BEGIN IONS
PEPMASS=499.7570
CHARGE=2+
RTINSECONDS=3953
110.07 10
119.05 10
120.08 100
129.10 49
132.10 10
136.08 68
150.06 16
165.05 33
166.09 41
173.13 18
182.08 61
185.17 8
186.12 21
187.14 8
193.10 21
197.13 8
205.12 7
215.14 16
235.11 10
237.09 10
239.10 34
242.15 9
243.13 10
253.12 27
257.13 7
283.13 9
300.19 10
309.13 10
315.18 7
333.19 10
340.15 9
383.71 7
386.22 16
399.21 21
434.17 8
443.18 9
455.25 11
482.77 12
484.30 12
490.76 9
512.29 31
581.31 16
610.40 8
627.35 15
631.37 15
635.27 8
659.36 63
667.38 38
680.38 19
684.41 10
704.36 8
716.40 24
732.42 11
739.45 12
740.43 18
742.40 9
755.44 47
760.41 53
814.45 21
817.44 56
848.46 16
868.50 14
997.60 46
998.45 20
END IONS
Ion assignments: 182.08: y1, 239.10: y2, 340.15: y3, 399.21: b3, 512.29: b4, 659.36: b5, 760.41: b6, 817.44: b7, 742.40: b6-18, 484.30: a4, 631.37: a5, 732.42: a6, 120.08: immonium F, 136.08: immonium Y
Ranking:
- RQNLFTGY - 99%
Share of listed intensity explained: 40% | Bond coverage: 5 of 7 | Organism: Homo sapiens | Observed mass: 997.499 Da | Order not fixed by the main ion series: R1-N3

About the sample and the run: Sample: Homo sapiens. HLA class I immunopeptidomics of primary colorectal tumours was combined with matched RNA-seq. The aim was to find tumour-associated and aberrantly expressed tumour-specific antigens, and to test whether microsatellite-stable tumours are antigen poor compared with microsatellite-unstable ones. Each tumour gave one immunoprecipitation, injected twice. Experimental condition: material: primary tumor tissue (colon); clinical group: colorectal adenocarcinoma; extract: HLA class I peptides (W6/32 immunoprecipitation). Digestion enzyme: none used. Data acquired on Orbitrap Ascend.